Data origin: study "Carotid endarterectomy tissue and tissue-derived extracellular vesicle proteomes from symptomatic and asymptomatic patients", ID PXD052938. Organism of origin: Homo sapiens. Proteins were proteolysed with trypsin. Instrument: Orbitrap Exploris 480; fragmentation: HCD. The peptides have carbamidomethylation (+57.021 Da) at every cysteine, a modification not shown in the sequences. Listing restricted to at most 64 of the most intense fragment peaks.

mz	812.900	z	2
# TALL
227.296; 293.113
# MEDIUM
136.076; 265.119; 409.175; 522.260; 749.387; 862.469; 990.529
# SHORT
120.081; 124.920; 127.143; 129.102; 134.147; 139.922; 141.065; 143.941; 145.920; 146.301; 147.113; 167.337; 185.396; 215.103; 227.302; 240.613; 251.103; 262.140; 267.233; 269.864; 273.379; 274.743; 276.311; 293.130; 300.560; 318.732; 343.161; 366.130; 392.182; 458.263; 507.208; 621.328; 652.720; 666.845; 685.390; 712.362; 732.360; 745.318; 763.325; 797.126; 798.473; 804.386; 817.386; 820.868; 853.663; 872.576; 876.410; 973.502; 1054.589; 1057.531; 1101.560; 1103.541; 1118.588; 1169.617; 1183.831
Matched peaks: {"y1 +K": 147.113, "y2 +D": 262.140, "y3 +M(ox)": 409.175, "y4 +L": 522.260, "y5 +V": 621.328, "y6 +Q": 749.387, "y7 +I": 862.469, "y8 +Q": 990.529, "y9 +Q": 1118.588, "y11²⁺ +VD": 666.845, "b2 +YE": 293.113, "b3 +V": 392.182, "b4 +D": 507.208, "b6 +QQ": 763.325, "b7 +I": 876.410, "b9 +QV": 1103.541, "y1-H2O": 129.102, "y4-CH4SO": 458.263, "y6-CH4SO": 685.390, "y6-NH3": 732.360, "y7-CH4SO": 798.473, "y8-NH3": 973.502, "y9-CH4SO": 1054.589, "y9-NH3": 1101.560, "y10-CH4SO": 1169.617, "b6-H2O": 745.318, "a2": 265.119, "p-NH3²⁺": 804.386, "int. VD": 215.103, "int. VDQ": 343.161, "Y immonium": 136.076}
Matches:
  YEVDQQIQVLM(ox)DK: secure
Modifications: oxidation on M11 | Molecular formula: C70H113N17O25S | Bond coverage: 11 of 12 | Protein's organism: Homo sapiens